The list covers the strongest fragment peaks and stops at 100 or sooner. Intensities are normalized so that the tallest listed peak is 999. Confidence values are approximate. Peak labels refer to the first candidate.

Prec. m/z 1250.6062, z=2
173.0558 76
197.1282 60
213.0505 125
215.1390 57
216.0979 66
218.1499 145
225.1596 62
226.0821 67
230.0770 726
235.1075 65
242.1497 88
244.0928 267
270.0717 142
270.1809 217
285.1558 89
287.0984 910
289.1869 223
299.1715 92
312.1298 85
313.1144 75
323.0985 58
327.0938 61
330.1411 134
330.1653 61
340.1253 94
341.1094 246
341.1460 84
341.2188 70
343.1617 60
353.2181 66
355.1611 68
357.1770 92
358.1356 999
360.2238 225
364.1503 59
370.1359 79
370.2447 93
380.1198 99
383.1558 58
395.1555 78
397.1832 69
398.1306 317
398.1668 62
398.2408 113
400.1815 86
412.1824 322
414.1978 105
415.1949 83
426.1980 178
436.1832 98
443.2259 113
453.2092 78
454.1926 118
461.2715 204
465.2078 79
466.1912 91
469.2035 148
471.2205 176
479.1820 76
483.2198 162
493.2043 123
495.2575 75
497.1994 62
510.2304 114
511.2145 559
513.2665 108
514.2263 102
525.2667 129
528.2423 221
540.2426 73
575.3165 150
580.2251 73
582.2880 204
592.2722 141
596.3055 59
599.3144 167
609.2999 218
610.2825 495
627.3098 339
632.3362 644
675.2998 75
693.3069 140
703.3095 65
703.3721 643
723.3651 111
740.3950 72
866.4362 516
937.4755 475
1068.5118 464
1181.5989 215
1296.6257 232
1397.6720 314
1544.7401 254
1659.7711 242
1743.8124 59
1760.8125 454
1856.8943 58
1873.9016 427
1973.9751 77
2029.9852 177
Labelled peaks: y(2) +AK = 218.1499 | y(3) +A = 289.1869 | y(4) +A = 360.2238 | y(5) +T = 461.2715 | y(6) +N = 575.3165 | y(7) +G = 632.3362 | y(8) +A = 703.3721 | y(9) +Y = 866.4362 | y(10) +A = 937.4755 | y(11) +M = 1068.5118 | y(12) +I = 1181.5989 | y(13) +D = 1296.6257 | y(14) +T = 1397.6720 | y(15) +F = 1544.7401 | y(16) +D = 1659.7711 | y(17) +T = 1760.8125 | y(18) +I = 1873.9016 | y(20) +GV = 2029.9852 | b(2) +ND = 230.0770 | b(3) +G = 287.0984 | b(4) +A = 358.1356 | b(5) +L = 471.2205 | b(6) +G = 528.2423 | b(7) +V = 627.3098 | b(8) +I = 740.3950 | b(2)-NH3 = 213.0505 | b(3)-NH3 = 270.0717 | b(4)-H2O = 340.1253 | b(4)-NH3 = 341.1094 | b(5)-H2O = 453.2092 | b(5)-NH3 = 454.1926 | b(6)-H2O = 510.2304 | b(6)-NH3 = 511.2145 | b(7)-H2O = 609.2999 | b(7)-NH3 = 610.2825 | b(8)-NH3 = 723.3651 | a(4) = 330.1411 | a(5) = 443.2259 | a(7) = 599.3144 | internal-DG = 173.0558 | internal-IT-H2O = 197.1282 | internal-IT = 215.1390 | internal-NT = 216.0979 | internal-AY = 235.1075 | internal-GAL = 242.1497 | internal-DGA = 244.0928 | internal-LGV = 270.1809 | internal-GALG = 299.1715 | internal-ITD = 330.1653 | internal-ALGV = 341.2188 | internal-DGAL = 357.1770 | internal-TDF = 364.1503
Hits:
1) NDGALGVITDFTDIMAYAGNTAAAK [near certain]
Theoretical neutral mass: 2499.1952 Da | Bond coverage: 22 of 24 | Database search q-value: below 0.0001 | Protein: Major outer membrane protein OmpU (ompU, B6END2) | Protein positions: 114-138 | Neutral mass: 2499.198 Da | Order not shown by the fragments: N1-D2, A24-K25

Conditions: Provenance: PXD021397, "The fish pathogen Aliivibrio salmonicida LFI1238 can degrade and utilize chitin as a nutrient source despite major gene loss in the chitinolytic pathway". Sampled organism(s): Aliivibrio salmonicida LFI1238. Sample details: strain: LFI1238; medium: minimal medium with 1% beta-chitin as sole carbon source; time: mid-exponential phase. The enzyme used for digestion was trypsin. The spectra come from Q Exactive, and fragmentation was by HCD.